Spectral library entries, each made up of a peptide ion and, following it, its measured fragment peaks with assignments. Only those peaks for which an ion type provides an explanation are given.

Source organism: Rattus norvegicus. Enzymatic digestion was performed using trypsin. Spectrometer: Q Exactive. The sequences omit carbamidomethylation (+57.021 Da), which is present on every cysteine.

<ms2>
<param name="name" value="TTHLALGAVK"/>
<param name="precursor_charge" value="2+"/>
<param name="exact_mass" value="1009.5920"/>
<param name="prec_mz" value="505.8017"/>
<ions>
<p MZ="129.103" relInt="978" annotation="y1-H2O"/>
<p MZ="130.087" relInt="804" annotation="y1-NH3"/>
<p MZ="147.113" relInt="999" annotation="y1"/>
<p MZ="246.181" relInt="256" annotation="y2"/>
<p MZ="322.152" relInt="185" annotation="b3-H2O"/>
<p MZ="340.163" relInt="332" annotation="b3"/>
<p MZ="374.238" relInt="197" annotation="y4"/>
<p MZ="404.759" relInt="414" annotation="y8 2+"/>
<p MZ="558.364" relInt="479" annotation="y6"/>
<p MZ="671.449" relInt="413" annotation="y7"/>
<p MZ="808.515" relInt="168" annotation="y8"/>
</ions>
</ms2>
Chance of being right: 99%

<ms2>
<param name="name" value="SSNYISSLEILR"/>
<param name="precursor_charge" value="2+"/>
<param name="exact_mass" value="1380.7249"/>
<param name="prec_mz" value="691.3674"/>
<ions>
<p MZ="136.075" relInt="127" annotation="immonium Y"/>
<p MZ="147.076" relInt="50" annotation="a2"/>
<p MZ="175.070" relInt="63" annotation="b2"/>
<p MZ="175.118" relInt="192" annotation="y1"/>
<p MZ="201.123" relInt="53" annotation="int(IS)"/>
<p MZ="261.120" relInt="41" annotation="a3"/>
<p MZ="271.101" relInt="59" annotation="b3-H2O"/>
<p MZ="271.177" relInt="35" annotation="y2-NH3"/>
<p MZ="288.204" relInt="49" annotation="y2"/>
<p MZ="289.115" relInt="232" annotation="b3"/>
<p MZ="401.290" relInt="80" annotation="y3"/>
<p MZ="417.198" relInt="51" annotation="int(SSLE)"/>
<p MZ="424.181" relInt="175" annotation="a4"/>
<p MZ="452.173" relInt="176" annotation="b4"/>
<p MZ="530.338" relInt="69" annotation="y4"/>
<p MZ="643.415" relInt="65" annotation="y5"/>
<p MZ="730.434" relInt="178" annotation="y6"/>
<p MZ="817.486" relInt="999" annotation="y7"/>
<p MZ="930.568" relInt="547" annotation="y8"/>
<p MZ="1093.633" relInt="147" annotation="y9"/>
<p MZ="1207.660" relInt="44" annotation="y10"/>
</ions>
</ms2>
Chance of being right: 99%

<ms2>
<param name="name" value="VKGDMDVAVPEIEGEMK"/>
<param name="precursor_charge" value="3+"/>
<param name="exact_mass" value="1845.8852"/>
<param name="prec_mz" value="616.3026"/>
<ions>
<p MZ="129.103" relInt="370" annotation="y1-H2O"/>
<p MZ="130.087" relInt="137" annotation="y1-NH3"/>
<p MZ="143.118" relInt="136" annotation="int(VA-CO)"/>
<p MZ="147.113" relInt="280" annotation="y1"/>
<p MZ="171.112" relInt="113" annotation="int(VA)"/>
<p MZ="199.108" relInt="312" annotation="int(PE-CO)"/>
<p MZ="215.139" relInt="149" annotation="int(EI-CO)"/>
<p MZ="227.103" relInt="515" annotation="int(PE)"/>
<p MZ="243.132" relInt="141" annotation="int(EI)"/>
<p MZ="278.151" relInt="272" annotation="y2"/>
<p MZ="340.187" relInt="194" annotation="int(PEI)"/>
<p MZ="464.214" relInt="281" annotation="y4"/>
<p MZ="466.719" relInt="326" annotation="y8 2+"/>
<p MZ="593.253" relInt="236" annotation="y5"/>
<p MZ="646.283" relInt="363" annotation="b6"/>
<p MZ="655.290" relInt="202" annotation="int(PEIEGE)"/>
<p MZ="706.346" relInt="454" annotation="y6"/>
<p MZ="745.346" relInt="367" annotation="b7"/>
<p MZ="835.381" relInt="249" annotation="y7"/>
<p MZ="915.455" relInt="148" annotation="b9"/>
<p MZ="932.430" relInt="999" annotation="y8"/>
</ions>
</ms2>
Chance of being right: 99%

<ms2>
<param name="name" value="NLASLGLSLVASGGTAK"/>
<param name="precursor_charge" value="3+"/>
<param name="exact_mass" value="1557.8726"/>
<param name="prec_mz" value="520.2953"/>
<ions>
<p MZ="129.102" relInt="183" annotation="y1-H2O"/>
<p MZ="130.087" relInt="79" annotation="y1-NH3"/>
<p MZ="143.118" relInt="108" annotation="int(LG-CO)"/>
<p MZ="147.112" relInt="173" annotation="y1"/>
<p MZ="171.112" relInt="82" annotation="int(LG)"/>
<p MZ="200.138" relInt="628" annotation="a2"/>
<p MZ="201.123" relInt="195" annotation="y2-NH3"/>
<p MZ="218.149" relInt="134" annotation="y2"/>
<p MZ="228.135" relInt="295" annotation="b2"/>
<p MZ="240.135" relInt="87" annotation="int(SLG-H2O)"/>
<p MZ="258.144" relInt="118" annotation="int(SLG)"/>
<p MZ="299.173" relInt="125" annotation="b3"/>
<p MZ="319.198" relInt="72" annotation="y3"/>
<p MZ="368.193" relInt="95" annotation="b4-H2O"/>
<p MZ="386.201" relInt="68" annotation="b4"/>
<p MZ="433.241" relInt="229" annotation="y5"/>
<p MZ="481.277" relInt="84" annotation="b5-H2O"/>
<p MZ="539.291" relInt="69" annotation="b6-NH3"/>
<p MZ="556.308" relInt="81" annotation="b6"/>
<p MZ="573.302" relInt="87" annotation="y7-H2O"/>
<p MZ="591.311" relInt="999" annotation="y7"/>
<p MZ="690.378" relInt="524" annotation="y8"/>
<p MZ="738.420" relInt="134" annotation="b8-H2O"/>
<p MZ="803.455" relInt="87" annotation="y9"/>
<p MZ="890.495" relInt="152" annotation="y10"/>
</ions>
</ms2>
Chance of being right: 99%